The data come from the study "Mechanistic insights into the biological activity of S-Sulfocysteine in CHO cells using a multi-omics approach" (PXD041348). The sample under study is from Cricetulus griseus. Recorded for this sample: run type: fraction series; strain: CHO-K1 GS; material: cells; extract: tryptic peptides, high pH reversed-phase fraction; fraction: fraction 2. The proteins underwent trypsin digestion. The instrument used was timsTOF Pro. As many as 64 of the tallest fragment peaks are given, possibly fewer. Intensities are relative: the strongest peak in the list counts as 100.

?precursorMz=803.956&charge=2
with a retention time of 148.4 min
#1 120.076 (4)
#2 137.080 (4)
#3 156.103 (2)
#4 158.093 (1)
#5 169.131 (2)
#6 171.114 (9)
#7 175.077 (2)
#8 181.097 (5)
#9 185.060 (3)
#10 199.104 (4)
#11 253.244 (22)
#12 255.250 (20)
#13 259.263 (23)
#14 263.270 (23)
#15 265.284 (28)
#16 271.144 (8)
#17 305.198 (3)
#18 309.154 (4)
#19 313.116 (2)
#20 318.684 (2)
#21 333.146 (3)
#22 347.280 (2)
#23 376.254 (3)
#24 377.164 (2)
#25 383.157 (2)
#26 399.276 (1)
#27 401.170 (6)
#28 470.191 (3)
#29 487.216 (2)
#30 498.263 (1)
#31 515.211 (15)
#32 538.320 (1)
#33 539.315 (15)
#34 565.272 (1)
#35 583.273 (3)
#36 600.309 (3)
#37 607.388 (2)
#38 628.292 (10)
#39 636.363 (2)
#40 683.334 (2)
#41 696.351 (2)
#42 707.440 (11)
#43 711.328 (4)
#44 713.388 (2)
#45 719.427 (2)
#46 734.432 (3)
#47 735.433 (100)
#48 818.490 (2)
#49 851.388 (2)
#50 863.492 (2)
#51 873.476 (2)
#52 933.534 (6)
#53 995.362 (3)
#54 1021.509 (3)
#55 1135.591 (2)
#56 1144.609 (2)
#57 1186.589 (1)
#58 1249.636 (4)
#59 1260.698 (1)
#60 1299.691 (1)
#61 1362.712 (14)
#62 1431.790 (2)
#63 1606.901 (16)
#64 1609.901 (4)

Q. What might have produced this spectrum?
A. [+304.2071]-AYPVPTSDNILI (secure)

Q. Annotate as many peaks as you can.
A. 376.254 = b1, 515.211 = internal PTSDN, 539.315 = b2, 628.292 = internal PTSDNI, 636.363 = b3, 707.440 = a4, 735.433 = b4, 933.534 = b6, 1135.591 = b8, 1249.636 = b9, 1362.712 = b10, 1606.901 = precursor

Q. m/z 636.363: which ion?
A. The ion b3 gives the peak at m/z 636.363; it corresponds to the first 3 residues (AYP), charge 1+.